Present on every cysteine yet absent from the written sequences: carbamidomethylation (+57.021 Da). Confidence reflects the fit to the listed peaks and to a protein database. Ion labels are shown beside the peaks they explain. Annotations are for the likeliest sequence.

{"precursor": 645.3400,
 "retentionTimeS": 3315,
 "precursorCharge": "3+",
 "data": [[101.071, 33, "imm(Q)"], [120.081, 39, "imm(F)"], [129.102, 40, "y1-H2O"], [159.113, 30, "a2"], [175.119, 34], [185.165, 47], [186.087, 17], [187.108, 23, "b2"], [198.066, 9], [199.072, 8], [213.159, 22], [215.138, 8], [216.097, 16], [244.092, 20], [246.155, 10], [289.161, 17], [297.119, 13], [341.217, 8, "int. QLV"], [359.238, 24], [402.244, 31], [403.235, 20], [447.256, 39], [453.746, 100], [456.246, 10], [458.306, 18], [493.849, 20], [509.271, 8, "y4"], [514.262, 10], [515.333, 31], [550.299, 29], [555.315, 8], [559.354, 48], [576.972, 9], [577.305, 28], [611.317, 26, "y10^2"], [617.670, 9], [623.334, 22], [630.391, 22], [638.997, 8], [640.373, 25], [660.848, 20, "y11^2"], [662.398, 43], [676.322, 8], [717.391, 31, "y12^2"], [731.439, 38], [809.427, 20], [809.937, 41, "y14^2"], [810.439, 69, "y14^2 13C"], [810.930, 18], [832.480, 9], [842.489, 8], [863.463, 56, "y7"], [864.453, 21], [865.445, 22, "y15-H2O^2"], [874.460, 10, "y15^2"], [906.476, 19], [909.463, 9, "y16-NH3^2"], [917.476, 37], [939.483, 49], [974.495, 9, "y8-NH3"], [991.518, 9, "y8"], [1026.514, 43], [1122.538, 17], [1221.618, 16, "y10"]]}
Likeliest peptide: VSQ[Deamidated]GQLVVMQPEKFQSK
Chance of being right: 35%
Next best: VSQGQLVVMQPEKFQSK isolated at M+1, probability 35%; VSQGQ[Deamidated]LVVMQPEKFQSK, probability 25%
Precursor neutral mass: 1932.998 Da

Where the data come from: The origin of the sample is Homo sapiens. The sample: clinical group: acute myeloid leukemia; method: Q Exactive LC-MS/MS. The proteins had been digested by trypsin. The method of fragmentation was HCD.